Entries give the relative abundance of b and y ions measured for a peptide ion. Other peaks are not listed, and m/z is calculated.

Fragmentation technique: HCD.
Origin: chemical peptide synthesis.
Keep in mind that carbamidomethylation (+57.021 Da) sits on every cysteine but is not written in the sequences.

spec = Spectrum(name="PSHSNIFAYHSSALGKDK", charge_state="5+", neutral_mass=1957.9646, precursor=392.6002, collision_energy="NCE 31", data=[(147.11, 512, "y1"), (161.58, 86, "b3++"), (205.10, 122, "b4++"), (224.13, 85, "y4++"), (262.12, 219, "b5++"), (262.14, 545, "y2"), (280.67, 86, "y5++"), (314.84, 109, "y9+++"), (316.19, 58, "y6++"), (318.66, 76, "b6++"), (322.15, 137, "b3"), (390.23, 116, "y3"), (392.87, 161, "y11+++"), (403.22, 103, "y8++"), (409.18, 118, "b4"), (441.89, 89, "y12+++"), (447.26, 1000, "y4"), (471.75, 545, "y9++"), (523.23, 386, "b5"), (553.29, 218, "y10++"), (560.34, 383, "y5"), (588.80, 323, "y11++"), (631.38, 121, "y6"), (636.31, 281, "b6"), (662.34, 157, "y12++"), (718.41, 150, "y7"), (783.38, 70, "b7"), (805.44, 273, "y8"), (854.42, 72, "b8")])

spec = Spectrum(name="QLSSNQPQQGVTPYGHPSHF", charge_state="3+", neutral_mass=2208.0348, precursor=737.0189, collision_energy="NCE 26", data=[(166.09, 19, "y1"), (242.15, 155, "b2"), (303.15, 38, "y2"), (329.18, 38, "b3"), (390.18, 13, "y3"), (416.21, 11, "b4"), (471.22, 410, "y8++"), (487.23, 223, "y4"), (521.74, 309, "y9++"), (530.26, 86, "b5"), (571.27, 15, "y10++"), (599.79, 99, "y11++"), (658.32, 156, "b6"), (663.81, 86, "y12++"), (681.31, 94, "y6"), (727.84, 24, "y13++"), (776.37, 1000, "y14++"), (840.40, 56, "y15++"), (844.37, 63, "y7"), (861.91, 13, "b16++"), (883.43, 36, "b8"), (897.42, 38, "y16++"), (940.94, 68, "y17++"), (941.43, 680, "y8"), (984.45, 260, "y18++"), (1011.49, 22, "b9"), (1041.00, 29, "y19++"), (1042.47, 351, "y9"), (1068.51, 48, "b10"), (1141.54, 43, "y10"), (1167.58, 23, "b11"), (1198.56, 151, "y11"), (1326.62, 58, "y12"), (1551.73, 39, "y14")])

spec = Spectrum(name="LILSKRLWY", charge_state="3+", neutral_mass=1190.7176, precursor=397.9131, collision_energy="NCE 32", data=[(182.08, 144, "y1"), (227.18, 111, "b2"), (368.16, 31, "y2"), (383.22, 47, "y5++"), (426.74, 182, "y6++"), (483.28, 271, "y7++"), (539.82, 55, "y8++"), (637.35, 119, "y4"), (765.44, 213, "y5"), (852.47, 1000, "y6"), (965.56, 172, "y7")])